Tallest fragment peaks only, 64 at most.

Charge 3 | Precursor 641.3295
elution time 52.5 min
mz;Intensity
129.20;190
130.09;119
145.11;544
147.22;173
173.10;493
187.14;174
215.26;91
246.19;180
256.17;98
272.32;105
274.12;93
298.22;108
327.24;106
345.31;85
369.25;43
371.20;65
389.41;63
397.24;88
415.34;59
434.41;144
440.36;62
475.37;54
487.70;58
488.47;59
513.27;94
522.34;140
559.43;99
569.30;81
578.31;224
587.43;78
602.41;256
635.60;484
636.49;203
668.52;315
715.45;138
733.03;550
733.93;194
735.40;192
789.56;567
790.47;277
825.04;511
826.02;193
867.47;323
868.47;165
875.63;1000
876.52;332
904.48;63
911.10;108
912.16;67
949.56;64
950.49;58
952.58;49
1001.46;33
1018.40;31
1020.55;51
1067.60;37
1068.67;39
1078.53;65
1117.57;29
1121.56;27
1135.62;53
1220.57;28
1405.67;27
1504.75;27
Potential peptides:
- TATALEMPDRENTFVVK	99%
Mass error: +2.7 ppm
Intensity explained: 55%
Bonds covered: 7 of 16
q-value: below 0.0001
From protein: SH2B adapter protein 1 (Sh2b1, Q91ZM2)
Residues: 331-347
Protein's organism: Mus musculus
Neutral mass: 1920.967 Da
Fragment annotation: 875.63: y15++, 789.56: y13++ or b14++, 733.03: y12++, 145.11: a2+, 825.04: y14++, 173.10: b2+, 635.60: prec-H2O+++, 668.52: y11++, 129.20: y1-H2O+, 246.19: y2+, 147.22: y1+, 911.10: y16++, 327.24: y3-H2O+ or b4-H2O+, 256.17: b3-H2O+, 274.12: b3+, 345.31: y3+ or b4+, 569.30: b6-H2O+, 587.43: b6+, 487.70: y8-H2O++, 475.37: y4-NH3+, 1068.67: b10-H2O+

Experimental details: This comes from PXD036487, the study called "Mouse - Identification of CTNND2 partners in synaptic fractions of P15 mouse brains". The sample comes from Mus musculus. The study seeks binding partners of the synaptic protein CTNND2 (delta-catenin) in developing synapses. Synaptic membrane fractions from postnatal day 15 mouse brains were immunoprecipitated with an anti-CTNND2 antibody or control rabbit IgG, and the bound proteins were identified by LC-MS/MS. Experimental condition: strain: Swiss; material: brain synaptic membrane fraction; time: postnatal day 15. Proteolysis: trypsin. Peptides were fragmented with HCD and the spectra were recorded on Orbitrap Fusion. MS2 resolution: low (0.5 m/z tolerance).